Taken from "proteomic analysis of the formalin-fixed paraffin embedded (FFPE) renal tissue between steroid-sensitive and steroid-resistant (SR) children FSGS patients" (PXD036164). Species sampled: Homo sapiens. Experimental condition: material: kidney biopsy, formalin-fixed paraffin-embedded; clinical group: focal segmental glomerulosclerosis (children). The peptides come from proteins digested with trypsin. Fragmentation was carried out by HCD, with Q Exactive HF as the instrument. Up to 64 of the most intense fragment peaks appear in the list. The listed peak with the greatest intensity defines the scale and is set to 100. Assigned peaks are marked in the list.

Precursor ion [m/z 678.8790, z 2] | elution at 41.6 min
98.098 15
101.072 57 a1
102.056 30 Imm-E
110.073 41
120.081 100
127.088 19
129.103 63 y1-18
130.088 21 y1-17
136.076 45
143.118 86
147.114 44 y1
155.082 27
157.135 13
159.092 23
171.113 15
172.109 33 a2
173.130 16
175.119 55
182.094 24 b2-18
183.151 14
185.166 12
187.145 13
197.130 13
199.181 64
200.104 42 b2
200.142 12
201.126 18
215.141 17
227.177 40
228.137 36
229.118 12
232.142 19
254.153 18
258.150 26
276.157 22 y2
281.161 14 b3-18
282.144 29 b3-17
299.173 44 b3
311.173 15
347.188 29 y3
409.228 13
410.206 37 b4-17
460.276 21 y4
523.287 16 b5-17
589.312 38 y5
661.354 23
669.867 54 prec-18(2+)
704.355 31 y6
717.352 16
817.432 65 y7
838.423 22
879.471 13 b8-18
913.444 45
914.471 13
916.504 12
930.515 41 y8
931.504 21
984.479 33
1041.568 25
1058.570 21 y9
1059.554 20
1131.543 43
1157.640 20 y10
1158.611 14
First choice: QAVQILDELAEK (0.99)
Mods: none | Elemental formula: C59H101N15O21 | Theoretical neutral mass: 1355.7296 Da | Precursor mass error: +10.2 ppm | Protein: Endophilin-A2 (SH3GL1, Q99961) | Precursor neutral mass: 1355.743 Da